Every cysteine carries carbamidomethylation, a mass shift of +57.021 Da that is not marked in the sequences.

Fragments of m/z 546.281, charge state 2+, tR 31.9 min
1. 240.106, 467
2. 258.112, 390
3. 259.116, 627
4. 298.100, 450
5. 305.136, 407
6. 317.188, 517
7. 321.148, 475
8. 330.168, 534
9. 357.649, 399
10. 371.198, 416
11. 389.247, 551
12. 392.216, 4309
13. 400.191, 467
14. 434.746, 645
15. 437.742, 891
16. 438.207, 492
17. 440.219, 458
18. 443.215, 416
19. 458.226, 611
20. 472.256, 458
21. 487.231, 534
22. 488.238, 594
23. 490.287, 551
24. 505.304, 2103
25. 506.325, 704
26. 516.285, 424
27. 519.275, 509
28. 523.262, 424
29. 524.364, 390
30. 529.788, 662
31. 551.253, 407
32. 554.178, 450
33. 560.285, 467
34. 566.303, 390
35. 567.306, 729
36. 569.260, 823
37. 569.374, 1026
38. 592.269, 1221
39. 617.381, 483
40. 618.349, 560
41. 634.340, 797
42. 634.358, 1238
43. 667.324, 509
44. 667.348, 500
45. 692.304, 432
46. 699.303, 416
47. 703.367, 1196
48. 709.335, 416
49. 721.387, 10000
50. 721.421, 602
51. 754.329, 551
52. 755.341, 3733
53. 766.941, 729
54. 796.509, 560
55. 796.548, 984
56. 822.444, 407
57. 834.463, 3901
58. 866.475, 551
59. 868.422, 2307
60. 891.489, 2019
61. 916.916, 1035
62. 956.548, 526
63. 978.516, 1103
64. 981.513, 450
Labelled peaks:
- y4, 392.216
- y5, 505.304
- y6, 634.340
- y7, 721.387
- y8, 834.463
- y9, 891.489
- y10, 978.516
- b3, 258.112
- b4, 371.198
- b5, 458.226
- y3-18, 317.188
- y7-18, 703.367
- b5-18, 440.219
- b6-18, 569.260
- internal LSE, 330.168
Candidate: [Acetyl]-ASGLSEIGSTK
Certainty: confident
Calculated mass: 1090.5506 Da; Intensity explained: 47%; Protein's organism: Arabidopsis thaliana; Observed mass: 1090.547 Da; Order taken from the database: G8-K11

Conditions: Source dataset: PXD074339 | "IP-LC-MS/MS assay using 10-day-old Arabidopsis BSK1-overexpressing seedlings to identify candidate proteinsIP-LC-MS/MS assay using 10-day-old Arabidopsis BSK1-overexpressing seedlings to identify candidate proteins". The origin of the sample is Arabidopsis thaliana. Experimental condition: material: seedlings; time: 10 days; extract: anti-GFP immunoprecipitation. The protease here was trypsin. MS/MS on timsTOF Pro, fragmentation by CID.